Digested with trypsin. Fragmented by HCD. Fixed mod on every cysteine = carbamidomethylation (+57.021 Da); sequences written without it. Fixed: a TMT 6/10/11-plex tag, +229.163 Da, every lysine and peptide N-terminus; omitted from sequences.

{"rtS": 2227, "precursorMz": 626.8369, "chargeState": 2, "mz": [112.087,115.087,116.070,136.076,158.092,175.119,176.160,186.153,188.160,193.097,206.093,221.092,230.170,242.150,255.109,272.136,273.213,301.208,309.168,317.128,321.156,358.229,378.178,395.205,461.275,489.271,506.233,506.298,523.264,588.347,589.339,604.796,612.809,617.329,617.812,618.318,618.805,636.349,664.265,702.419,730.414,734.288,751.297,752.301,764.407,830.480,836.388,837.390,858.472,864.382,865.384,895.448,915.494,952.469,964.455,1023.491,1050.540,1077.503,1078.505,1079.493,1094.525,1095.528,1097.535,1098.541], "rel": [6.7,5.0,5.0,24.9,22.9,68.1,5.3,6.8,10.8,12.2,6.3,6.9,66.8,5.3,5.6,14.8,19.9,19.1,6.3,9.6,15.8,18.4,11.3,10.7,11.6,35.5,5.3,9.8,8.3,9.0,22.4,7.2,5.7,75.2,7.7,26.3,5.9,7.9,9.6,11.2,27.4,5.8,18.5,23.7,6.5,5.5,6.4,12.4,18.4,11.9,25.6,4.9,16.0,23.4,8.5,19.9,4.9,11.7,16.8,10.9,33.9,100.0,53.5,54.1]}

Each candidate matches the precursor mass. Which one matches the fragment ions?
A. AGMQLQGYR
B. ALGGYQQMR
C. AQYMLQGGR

(A)

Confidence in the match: confident, 99%
Fragment assignments:
- y1, 175.119
- y3, 395.205
- y4, 523.264
- y5, 636.349
- y6, 764.407
- y7, 895.448
- y8, 952.469
- b1, 301.208
- b2, 358.229
- b3, 489.271
- b4, 617.329
- b5, 730.414
- b6, 858.472
- b7, 915.494
- y1-NH3, 158.092
- y2-NH3, 321.156
- y3-NH3, 378.178
- y4-NH3, 506.233
- a1, 273.213
- a3, 461.275
- a5, 702.419
- a6, 830.480
- internal GY-CO, 193.097
- internal GY, 221.092
- internal QL, 242.150
- internal GMQ, 317.128
- imm. R-NH3, 112.087
- imm. Y, 136.076
- cleaved tag, 230.170